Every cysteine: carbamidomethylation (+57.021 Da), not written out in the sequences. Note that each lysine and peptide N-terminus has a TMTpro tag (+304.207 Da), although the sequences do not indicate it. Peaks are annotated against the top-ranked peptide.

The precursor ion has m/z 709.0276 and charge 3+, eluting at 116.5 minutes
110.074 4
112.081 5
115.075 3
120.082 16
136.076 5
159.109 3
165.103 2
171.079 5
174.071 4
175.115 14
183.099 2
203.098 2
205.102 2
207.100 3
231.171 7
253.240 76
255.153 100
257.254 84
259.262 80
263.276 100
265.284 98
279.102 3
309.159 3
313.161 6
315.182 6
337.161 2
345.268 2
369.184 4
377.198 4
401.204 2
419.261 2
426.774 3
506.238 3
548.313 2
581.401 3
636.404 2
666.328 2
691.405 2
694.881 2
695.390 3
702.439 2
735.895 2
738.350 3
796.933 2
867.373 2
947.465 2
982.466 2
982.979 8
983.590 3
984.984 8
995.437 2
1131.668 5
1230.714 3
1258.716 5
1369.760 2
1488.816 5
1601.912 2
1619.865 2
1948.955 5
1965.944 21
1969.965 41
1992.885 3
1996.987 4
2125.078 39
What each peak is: 2125.078 p+ | 120.082 immonium F | 1258.716 b5+ | 1488.816 b7+ | 377.198 y3+ | 426.774 b2++ | 1230.714 a5+ | 983.590 b3+ | 506.238 y4+ | 735.895 b7-H2O++ | 995.437 y8+ | 1619.865 b8+ | 1369.760 b6-H2O+ | 867.373 y7+
Match: KDMFQETMEAMR
Certainty: highly likely, 85%
Runners-up: another sequence or form - less likely, 15%
Modified residues: only the fixed ones | Chemical formula: C78[13C]14H151N19[15N]4O27S3 | Theoretical neutral mass: 2124.0663 Da | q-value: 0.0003

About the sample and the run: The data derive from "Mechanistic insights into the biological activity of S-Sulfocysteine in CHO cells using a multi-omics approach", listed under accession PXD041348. The sample analysed here came from Cricetulus griseus. Digestion of the proteins employed trypsin. Instrument for these spectra: timsTOF Pro.